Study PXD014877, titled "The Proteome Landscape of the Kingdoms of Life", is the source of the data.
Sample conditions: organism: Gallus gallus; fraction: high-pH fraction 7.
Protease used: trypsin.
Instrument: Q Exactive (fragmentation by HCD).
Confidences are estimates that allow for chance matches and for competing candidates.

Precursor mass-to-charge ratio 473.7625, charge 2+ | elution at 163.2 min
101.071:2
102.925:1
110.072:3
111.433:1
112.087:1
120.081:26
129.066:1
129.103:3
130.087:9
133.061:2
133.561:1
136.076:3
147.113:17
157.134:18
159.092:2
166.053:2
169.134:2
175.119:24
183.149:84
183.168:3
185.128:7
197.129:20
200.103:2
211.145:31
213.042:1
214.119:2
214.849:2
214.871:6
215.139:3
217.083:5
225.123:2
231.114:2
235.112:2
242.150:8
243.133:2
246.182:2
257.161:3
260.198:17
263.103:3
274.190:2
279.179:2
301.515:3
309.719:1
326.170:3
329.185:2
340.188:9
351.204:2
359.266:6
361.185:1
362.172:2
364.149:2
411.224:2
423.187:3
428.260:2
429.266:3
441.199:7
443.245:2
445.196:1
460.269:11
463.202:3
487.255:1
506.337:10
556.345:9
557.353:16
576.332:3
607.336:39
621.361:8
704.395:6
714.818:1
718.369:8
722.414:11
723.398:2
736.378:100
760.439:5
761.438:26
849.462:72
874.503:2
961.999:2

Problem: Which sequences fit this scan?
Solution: PLEFWVR
Match confidence: confident, 99%

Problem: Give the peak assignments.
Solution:
Imm-R-NH3: 112.09
Imm-F: 120.08
Imm-W: 159.09
y1: 175.12
a2: 183.15
b2: 211.15
internal LE-CO: 215.14
internal LE-H2O: 225.12
internal LE: 243.13
y2-NH3: 257.16
y2: 274.19
b3: 340.19
y3-NH3: 443.25
y3: 460.27
b4: 487.26
y4: 607.34
y5-H2O: 718.37
y5: 736.38
y6: 849.46

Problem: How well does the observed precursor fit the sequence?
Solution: The mass error is +3.4 ppm, as the calculated m/z is 473.7609.

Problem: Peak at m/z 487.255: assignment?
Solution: That's b4 at m/z 487.255, in other words the first 4 residues (PLEF), charge 1+.